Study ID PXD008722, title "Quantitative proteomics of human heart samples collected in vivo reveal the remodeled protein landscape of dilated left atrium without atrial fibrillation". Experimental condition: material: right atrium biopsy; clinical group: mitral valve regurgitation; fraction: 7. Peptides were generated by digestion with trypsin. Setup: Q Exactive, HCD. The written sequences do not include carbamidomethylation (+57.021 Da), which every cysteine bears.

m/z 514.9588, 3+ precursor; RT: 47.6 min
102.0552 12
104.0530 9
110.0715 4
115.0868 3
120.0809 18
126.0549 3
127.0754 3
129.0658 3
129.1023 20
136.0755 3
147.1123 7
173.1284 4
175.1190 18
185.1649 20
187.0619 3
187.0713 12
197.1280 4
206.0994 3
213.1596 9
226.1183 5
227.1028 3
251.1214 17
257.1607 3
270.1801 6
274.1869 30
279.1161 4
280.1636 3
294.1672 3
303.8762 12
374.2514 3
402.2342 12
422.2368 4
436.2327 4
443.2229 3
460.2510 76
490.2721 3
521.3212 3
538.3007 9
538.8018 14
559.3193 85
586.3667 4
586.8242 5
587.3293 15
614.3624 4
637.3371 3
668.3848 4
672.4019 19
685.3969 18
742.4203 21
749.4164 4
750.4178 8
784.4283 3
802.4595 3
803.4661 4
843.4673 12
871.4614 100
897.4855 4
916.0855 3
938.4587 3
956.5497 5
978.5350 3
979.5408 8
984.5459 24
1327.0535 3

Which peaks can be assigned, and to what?
b9 = 871.4614, y5 = 559.3193, y4 = 460.2510, y2 = 274.1869, b10 = 984.5459, b8 = 742.4203, int. IV-CO = 185.1649, y6 = 672.4019, y1 = 175.1190, b7 = 685.3969, E immonium = 102.0552, a9 = 843.4673, int. GE = 187.0713, int. IV = 213.1596, int. IVG = 270.1801, a10 = 956.5497, b9++ = 436.2327, b6 = 614.3624, a6 = 586.3667, y4-NH3 = 443.2229, y5++ = 280.1636, int. AG = 129.0658, y2-NH3 = 257.1607

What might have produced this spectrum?
1) SSLRGLAGEIVGEVR (firm)

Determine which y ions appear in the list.
y1, y2, y4, y5 and y6.

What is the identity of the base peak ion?
m/z 871.4614: b9, the first 9 residues (SSLRGLAGE), charge 1+.